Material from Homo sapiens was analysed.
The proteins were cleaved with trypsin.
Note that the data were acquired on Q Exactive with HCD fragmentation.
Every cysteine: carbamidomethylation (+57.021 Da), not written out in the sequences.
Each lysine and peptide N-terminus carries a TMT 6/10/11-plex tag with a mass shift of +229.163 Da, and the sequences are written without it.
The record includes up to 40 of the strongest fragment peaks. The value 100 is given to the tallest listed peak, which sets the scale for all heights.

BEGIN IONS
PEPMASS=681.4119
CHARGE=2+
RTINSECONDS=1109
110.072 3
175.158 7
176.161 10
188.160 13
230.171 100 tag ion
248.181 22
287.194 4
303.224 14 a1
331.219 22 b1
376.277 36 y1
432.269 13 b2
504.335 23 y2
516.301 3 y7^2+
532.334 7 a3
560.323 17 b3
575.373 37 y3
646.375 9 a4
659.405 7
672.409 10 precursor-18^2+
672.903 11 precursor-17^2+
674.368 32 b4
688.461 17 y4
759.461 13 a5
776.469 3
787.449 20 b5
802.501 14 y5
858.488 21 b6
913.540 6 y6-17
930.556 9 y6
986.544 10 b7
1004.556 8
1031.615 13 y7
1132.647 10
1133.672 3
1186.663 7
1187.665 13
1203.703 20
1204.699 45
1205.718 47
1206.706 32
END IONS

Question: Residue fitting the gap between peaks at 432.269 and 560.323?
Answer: Observed difference: 128.054. Matching residue: glutamine (Q). Residue mass: 128.059.

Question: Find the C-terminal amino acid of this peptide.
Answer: Lysine, i.e. K.

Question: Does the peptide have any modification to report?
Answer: None to report.

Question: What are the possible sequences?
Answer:
* TTQNLAQK (prob. 99%)